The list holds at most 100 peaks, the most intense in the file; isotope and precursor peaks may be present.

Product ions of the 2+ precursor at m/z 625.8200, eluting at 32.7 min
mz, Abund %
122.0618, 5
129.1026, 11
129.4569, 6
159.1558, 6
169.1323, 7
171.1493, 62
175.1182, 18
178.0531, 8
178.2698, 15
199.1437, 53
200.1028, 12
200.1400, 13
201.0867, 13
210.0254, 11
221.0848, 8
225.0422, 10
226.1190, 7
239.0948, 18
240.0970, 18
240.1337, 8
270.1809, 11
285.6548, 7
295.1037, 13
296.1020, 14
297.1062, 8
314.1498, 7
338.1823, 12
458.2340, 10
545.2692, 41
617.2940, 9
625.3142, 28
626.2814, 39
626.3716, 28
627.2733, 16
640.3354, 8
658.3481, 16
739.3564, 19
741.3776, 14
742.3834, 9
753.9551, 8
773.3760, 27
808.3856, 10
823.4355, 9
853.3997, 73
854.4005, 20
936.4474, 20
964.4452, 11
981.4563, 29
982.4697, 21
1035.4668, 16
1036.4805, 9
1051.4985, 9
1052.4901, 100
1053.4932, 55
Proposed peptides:
* VVAQNIC[+57.0215]QYR: 99%
Formula: C53H87N17O16S
Precursor error: +1.4 ppm
Matched intensity: 46%
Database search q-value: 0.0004
Protein: Cell cycle and apoptosis regulator protein 2 (Ccar2, Q8VDP4)
Position in protein: 747-756
Organism: Mus musculus
Order not fixed by the main ion series: I6-Q8
Peaks accounted for: 171.1493: a2; 175.1182: y1; 199.1437: b2; 200.1028: int AQ; 270.1809: b3; 338.1823: y2; 739.3564: y5; 853.3997: y6; 854.4005: y6 13C; 981.4563: y7; 1035.4668: y8-NH3; 1052.4901: y8; 1053.4932: y8 13C
Probably co-isolated: AENYDISPADR, 2+, precursor 625.79. Ions: 201.0867: b2; 458.2340: y4; 545.2692: y5; 658.3481: y6; 773.3760: y7; 936.4474: y8

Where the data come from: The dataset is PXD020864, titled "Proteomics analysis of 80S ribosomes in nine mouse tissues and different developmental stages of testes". Taxon: Mus musculus. Recorded for this sample: material: testis; time: 4 weeks postnatal; extract: 80S ribosome (monosome) proteins. Digestion of the proteins employed trypsin. Instrument: Orbitrap Fusion Lumos; fragmentation: HCD.